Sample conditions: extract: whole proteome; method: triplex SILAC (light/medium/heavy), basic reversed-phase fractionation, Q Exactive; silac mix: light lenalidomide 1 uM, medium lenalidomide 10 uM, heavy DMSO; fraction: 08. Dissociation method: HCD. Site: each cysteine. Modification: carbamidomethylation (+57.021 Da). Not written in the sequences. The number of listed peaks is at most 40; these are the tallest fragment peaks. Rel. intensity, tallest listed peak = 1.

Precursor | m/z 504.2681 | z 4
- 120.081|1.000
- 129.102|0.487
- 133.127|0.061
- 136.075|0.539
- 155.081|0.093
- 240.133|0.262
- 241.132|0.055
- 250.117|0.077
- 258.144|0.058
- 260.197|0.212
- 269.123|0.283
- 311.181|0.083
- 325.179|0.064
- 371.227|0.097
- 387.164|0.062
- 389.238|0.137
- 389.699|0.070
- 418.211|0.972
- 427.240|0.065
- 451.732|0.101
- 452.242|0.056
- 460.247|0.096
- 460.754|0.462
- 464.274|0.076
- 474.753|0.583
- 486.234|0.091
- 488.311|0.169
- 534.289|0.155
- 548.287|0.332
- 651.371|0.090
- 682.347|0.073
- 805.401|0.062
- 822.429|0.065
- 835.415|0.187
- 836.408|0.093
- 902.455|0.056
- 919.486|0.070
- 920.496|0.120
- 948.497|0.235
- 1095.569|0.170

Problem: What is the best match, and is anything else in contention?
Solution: GRLHGQEGLFPGNYVEKI
Confidence: 99%

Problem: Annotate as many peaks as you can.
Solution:
120.08: immonium F
136.08: immonium Y
155.08: internal PG
240.13: internal EK-18
258.14: internal EK
260.20: y(2)
269.12: internal PGN
325.18: b(6)^2+
371.23: y(3)-18
389.24: y(3)
389.70: b(7)^2+
418.21: b(8)^2+
451.73: y(8)-17^2+
460.25: y(8)^2+
464.27: b(4)
474.75: b(9)^2+
488.31: y(4)
548.29: b(10)^2+
651.37: y(5)
682.35: b(13)^2+
805.40: y(7)-17
822.43: y(7)
835.42: b(8)
902.46: y(8)-17
919.49: y(8)
948.50: b(9)
1095.57: b(10)